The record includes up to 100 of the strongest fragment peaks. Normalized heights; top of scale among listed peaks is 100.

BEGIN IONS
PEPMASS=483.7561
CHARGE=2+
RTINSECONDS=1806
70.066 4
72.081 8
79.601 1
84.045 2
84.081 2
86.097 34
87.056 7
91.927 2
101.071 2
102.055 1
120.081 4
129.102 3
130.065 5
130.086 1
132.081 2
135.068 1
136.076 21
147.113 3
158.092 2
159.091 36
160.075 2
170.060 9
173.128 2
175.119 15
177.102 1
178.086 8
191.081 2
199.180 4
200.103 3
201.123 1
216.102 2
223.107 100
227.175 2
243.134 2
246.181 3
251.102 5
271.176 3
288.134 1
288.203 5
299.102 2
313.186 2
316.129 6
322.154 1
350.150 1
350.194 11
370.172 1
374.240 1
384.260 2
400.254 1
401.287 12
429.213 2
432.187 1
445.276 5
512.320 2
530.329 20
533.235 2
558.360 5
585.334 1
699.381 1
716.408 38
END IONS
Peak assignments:
mz,ion
175.119,y1+
288.203,y2+
401.287,y3+
530.329,y4+
716.408,y5+
251.102,b2+
158.092,y1-NH3+
271.176,y2-NH3+
384.260,y3-NH3+
512.320,y4-H2O+
699.381,y5-NH3+
350.194,y5-NH3++
223.107,a2+
199.180,internal-LI-CO
227.175,internal-LI
243.134,internal-EL
288.134,internal-WE-CO
316.129,internal-WE
322.154,internal-YW-CO
350.150,internal-YW
429.213,internal-WEL
84.045,imm. E-H2O
86.097,imm. L/I
102.055,imm. E
136.076,imm. Y
159.091,imm. W
Candidate sequences:
- SYWELIR (0.99)
Elemental formula: C46H67N11O12
Mass error: +0.6 ppm
Backbone bonds with an ion: 5 of 6
Residues whose order the peaks leave open: S1-Y2

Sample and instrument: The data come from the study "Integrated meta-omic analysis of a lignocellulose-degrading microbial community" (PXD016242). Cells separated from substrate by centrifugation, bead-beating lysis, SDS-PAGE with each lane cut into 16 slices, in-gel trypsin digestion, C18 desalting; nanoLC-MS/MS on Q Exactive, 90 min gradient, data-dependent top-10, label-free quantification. Experimental condition: organism: SEM1b microbial consortium (Ruminiclostridium thermocellum, Coprothermobacter proteolyticus, Methanothermobacter thermautotrophicus and others); material: cells from culture; medium: spruce cellulose medium; time: 13 h. For digestion, trypsin was used. Spectra were recorded on Q Exactive using HCD fragmentation.